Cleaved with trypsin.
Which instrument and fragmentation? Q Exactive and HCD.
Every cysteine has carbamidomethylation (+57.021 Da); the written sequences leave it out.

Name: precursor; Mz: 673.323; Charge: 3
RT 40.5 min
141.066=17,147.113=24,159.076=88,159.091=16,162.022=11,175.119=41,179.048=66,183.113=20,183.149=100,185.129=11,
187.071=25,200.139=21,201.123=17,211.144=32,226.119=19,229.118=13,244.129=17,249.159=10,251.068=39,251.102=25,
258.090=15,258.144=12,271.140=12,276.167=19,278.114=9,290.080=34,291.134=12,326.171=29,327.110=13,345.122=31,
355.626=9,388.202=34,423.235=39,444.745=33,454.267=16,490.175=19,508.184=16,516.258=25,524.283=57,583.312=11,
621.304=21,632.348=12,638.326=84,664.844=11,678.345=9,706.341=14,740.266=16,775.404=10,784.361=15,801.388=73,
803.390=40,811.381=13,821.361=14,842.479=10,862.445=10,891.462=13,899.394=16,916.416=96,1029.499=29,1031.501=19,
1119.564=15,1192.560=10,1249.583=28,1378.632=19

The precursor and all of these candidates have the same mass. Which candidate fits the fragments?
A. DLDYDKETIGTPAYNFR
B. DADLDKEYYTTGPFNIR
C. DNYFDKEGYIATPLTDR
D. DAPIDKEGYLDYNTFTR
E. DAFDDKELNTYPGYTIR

Option: D; peptide: DAPIDKEGYLDYNTFTR.

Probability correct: 99%
Peak labels:
159.076	a2
175.119	y1
183.149	int(PI-CO)
187.071	b2
201.123	int(ID-CO)
211.144	int(PI)
229.118	int(ID)
244.129	int(DK)
258.144	int(KE)
276.167	y2
278.114	int(YN)
326.171	int(PID)
423.235	y3
454.267	int(PIDK)
524.283	y4
583.312	int(PIDKE)
621.304	y5-NH3
638.326	y5
784.361	y6-NH3
801.388	y6
811.381	y13²⁺
899.394	y7-NH3
916.416	y7
1029.499	y8
1192.560	y9
1249.583	y10
1378.632	y11